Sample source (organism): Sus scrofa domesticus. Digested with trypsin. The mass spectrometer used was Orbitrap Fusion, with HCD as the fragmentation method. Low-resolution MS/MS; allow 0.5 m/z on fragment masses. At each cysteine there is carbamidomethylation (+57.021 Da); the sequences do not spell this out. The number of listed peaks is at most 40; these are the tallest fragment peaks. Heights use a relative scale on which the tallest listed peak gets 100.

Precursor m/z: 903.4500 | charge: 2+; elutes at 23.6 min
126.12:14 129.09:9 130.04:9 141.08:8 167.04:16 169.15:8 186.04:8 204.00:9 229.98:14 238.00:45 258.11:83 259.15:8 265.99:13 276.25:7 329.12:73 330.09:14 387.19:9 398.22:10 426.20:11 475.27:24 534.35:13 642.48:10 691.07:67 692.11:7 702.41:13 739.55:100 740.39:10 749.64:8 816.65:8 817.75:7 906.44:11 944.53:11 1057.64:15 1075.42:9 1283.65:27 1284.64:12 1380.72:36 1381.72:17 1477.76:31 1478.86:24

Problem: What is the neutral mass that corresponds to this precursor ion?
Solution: In daltons, 1804.885, from (m/z − 1.00728) × 2.

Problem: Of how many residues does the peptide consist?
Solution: 17 residues in total.

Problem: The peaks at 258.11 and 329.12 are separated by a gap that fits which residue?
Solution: The spacing of 71.01 matches alanine (A), whose residue mass is 71.04.

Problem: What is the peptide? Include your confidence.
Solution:
  PCAPPPEIQNGAVAQEK - firm

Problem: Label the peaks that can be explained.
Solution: y1-H2O at 129.09, a2 at 229.98, b2 at 258.11, y2 at 276.25, b3 at 329.12, y3-NH3 at 387.19, a4 at 398.22, b4 at 426.20, y4 at 475.27, y12(2+) at 642.48, y13(2+) at 691.07, y7 at 702.41, y14(2+) at 739.55, y9 at 944.53, y10 at 1057.64, y12 at 1283.65, y12 M+1 at 1284.64, y13 at 1380.72, y13 M+1 at 1381.72, y14 at 1477.76, y14 M+1 at 1478.86

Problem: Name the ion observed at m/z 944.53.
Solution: m/z 944.53 is due to y9, that is, the last 9 residues (QNGAVAQEK), charge 1+.

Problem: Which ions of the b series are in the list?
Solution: b2, b3 and b4.

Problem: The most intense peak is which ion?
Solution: You are looking at y14(2+) at m/z 739.55, which corresponds to the last 14 residues (PPPEIQNGAVAQEK), charge 2+.